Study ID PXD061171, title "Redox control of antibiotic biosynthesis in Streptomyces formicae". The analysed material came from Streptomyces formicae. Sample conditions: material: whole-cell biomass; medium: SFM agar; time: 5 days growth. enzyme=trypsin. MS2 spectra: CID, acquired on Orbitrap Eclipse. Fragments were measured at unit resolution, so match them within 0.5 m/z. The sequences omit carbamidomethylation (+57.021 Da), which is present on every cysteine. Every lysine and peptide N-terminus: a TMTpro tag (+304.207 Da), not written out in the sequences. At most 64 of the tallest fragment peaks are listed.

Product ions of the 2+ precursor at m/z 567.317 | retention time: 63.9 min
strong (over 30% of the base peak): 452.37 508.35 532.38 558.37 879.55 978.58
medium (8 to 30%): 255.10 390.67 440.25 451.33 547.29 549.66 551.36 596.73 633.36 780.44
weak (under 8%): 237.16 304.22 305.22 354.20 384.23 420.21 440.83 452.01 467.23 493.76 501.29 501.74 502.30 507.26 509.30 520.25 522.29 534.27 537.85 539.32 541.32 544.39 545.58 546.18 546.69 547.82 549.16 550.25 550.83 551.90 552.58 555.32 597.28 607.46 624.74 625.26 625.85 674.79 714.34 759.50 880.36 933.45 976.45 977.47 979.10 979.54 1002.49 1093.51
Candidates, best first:
* DNVFVVH: very strong, 99%
Formula: C46[13C]7H81N11[15N]2O14; Theoretical neutral mass: 1132.6201 Da; Explained intensity: 43%; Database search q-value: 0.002; Protein's organism: Streptomyces formicae; Peptide ends: one end was not made by the enzyme; Residues the ladder does not order: none
Peaks accounted for: 237.16 is y2-H2O | 255.10 is y2 | 354.20 is y3 | 420.21 is b1 | 501.29 is y4 | 534.27 is b2 | 558.37 is precursor-H2O++ | 633.36 is b3 | 714.34 is y6 | 780.44 is b4 | 879.55 is b5 | 880.36 is b5 iso1 | 978.58 is b6